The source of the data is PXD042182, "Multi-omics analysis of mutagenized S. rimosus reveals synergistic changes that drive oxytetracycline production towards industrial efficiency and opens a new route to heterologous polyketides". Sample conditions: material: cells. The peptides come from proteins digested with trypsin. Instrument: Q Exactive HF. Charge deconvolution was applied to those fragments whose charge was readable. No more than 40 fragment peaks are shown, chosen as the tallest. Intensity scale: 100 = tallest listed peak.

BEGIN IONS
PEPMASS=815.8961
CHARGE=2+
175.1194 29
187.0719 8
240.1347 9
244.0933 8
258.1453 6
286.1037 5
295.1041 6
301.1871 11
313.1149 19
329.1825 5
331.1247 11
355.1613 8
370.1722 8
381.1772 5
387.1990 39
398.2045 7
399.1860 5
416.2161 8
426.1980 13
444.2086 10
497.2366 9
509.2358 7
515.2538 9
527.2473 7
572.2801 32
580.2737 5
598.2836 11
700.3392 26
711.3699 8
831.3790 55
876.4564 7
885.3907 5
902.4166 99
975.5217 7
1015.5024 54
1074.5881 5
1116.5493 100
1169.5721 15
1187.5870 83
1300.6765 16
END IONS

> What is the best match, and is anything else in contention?
* ADGSLATLAMQGQPDR	confident, 99%

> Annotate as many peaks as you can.
175.1194: y1 | 187.0719: b2 | 240.1347: int GSL-H2O | 244.0933: b3 | 258.1453: int GSL | 313.1149: b4-H2O | 329.1825: int GSLA | 331.1247: b4 | 370.1722: y3-NH3 | 387.1990: y3 | 416.2161: a5 | 426.1980: b5-H2O | 444.2086: b5 | 497.2366: b6-H2O | 572.2801: y5 | 598.2836: b7-H2O | 700.3392: y6 | 711.3699: b8-H2O | 831.3790: y7 | 885.3907: y8-NH3 | 902.4166: y8 | 1015.5024: y9 | 1169.5721: y11-H2O | 1187.5870: y11 | 1300.6765: y12